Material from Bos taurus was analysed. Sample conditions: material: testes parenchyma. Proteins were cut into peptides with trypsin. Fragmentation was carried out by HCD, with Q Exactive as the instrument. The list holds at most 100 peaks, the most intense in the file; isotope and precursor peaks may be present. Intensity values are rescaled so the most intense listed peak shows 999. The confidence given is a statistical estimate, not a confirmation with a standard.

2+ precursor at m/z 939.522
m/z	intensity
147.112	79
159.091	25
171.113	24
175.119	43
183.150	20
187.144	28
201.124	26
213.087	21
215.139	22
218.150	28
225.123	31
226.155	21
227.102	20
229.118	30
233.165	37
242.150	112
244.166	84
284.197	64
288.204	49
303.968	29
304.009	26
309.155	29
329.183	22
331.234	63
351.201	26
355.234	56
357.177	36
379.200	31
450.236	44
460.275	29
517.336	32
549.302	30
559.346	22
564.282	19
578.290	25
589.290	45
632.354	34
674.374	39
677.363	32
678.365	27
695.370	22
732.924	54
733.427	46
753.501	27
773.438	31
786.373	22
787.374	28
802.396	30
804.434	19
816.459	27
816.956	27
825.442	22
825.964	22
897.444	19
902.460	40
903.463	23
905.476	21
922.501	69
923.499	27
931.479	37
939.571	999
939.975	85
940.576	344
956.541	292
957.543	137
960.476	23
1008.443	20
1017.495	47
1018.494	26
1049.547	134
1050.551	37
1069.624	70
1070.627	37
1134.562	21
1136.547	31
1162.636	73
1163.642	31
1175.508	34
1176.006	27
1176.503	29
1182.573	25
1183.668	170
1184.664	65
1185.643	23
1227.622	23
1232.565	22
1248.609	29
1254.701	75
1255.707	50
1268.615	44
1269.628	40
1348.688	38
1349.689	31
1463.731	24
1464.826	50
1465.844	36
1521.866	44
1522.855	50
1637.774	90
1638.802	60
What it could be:
* VEQGPLANLPNLDSVALK (98%)
Calculated monoisotopic mass: 1877.0258 Da
Explained intensity: 31%
Bonds covered: 11 of 17
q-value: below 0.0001
Protein: Conserved oligomeric Golgi complex subunit 6 (COG6, Q3SZI7)
Organism: Bos taurus
Marked peaks: 147.112 y1 | 201.124 a2 | 229.118 b2 | 284.197 int VAL | 329.183 a3 | 331.234 y3 | 357.177 b3 | 517.336 y5 | 632.354 y6 | 677.363 b7-H2O | 678.365 b7-H2O M+1 | 695.370 b7 | 732.924 y14++ | 733.427 y14++ M+1 | 816.459 y16-H2O++ | 816.956 y16-H2O++ M+1 | 905.476 b9-NH3 | 922.501 b9 | 923.499 b9 M+1 | 956.541 y9 | 957.543 y9 M+1 | 1069.624 y10 | 1070.627 y10 M+1 | 1183.668 y11 | 1184.664 y11 M+1 | 1254.701 y12 | 1255.707 y12 M+1 | 1464.826 y14 | 1521.866 y15
Looks chimeric with: LQSSDGEIFEVDVEIAK, 2+, precursor 939.97. Ions: 218.150 y2 | 242.150 b2 | 460.275 y4 | 559.346 y5 | 674.374 y6 | 773.438 y7 | 1049.547 y9 | 1162.636 y10 | 1463.731 y13